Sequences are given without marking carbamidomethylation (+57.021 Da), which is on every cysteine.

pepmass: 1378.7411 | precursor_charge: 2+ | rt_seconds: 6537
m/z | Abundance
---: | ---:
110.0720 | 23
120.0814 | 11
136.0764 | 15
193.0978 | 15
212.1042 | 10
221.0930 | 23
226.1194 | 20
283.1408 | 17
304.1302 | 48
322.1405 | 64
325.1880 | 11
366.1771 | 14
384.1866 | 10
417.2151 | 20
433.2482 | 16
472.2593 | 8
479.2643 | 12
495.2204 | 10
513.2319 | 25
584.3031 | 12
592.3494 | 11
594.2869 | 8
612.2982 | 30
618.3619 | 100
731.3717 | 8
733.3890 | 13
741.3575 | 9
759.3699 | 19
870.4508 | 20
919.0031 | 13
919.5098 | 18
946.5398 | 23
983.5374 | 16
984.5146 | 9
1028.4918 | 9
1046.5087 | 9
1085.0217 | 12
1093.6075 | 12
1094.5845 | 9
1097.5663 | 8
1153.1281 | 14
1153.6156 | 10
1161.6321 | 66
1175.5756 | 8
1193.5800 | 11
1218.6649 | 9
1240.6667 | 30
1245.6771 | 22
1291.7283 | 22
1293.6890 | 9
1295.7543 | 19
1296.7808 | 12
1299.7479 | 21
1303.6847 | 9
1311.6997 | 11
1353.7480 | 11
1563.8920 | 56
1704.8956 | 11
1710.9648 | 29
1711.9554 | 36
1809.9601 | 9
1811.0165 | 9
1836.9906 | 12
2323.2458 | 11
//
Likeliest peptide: GYTLPQGTEVFPLLGSILHDPNIFK
Match confidence: 90%
Modifications: none; Matched intensity: 67%; Organism: Homo sapiens; Neutral mass: 2755.468 Da
Peak assignments: y5 618.3619; y6 733.3890; y7 870.4508; y8 983.5374; y11 1240.6667; y12 1353.7480; y14 1563.8920; y15 1710.9648; y21++ 1161.6321; b2 221.0930; b3 322.1405; b10 1046.5087; b11 1193.5800; y21-NH3++ 1153.1281; b3-H2O 304.1302; b4-H2O 417.2151; b10-H2O 1028.4918; b11-H2O 1175.5756; a2 193.0978; int. PN 212.1042; int. PQ 226.1194; int. PQG 283.1408; int. PNI 325.1880; int. LHD 366.1771; int. PQGT 384.1866; int. PNIF 472.2593; int. ILHD 479.2643; int. PQGTE 513.2319; int. PQGTEV 612.2982; immonium H 110.0720; immonium F 120.0814; immonium Y 136.0764; y15 M+1 1711.9554

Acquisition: Taxonomy: Homo sapiens. Recorded for this sample: material: cultured cells; method: SILAC triplex (light, medium, heavy), Q Exactive HCD DDA; mixed cell types: embryonic stem cells, embryonic stem cell-derived MSC, bone marrow-derived MSC; extract: nuclear protein fraction; fraction: 4. Proteins were cut into peptides with trypsin. MS2 fragmentation method: HCD.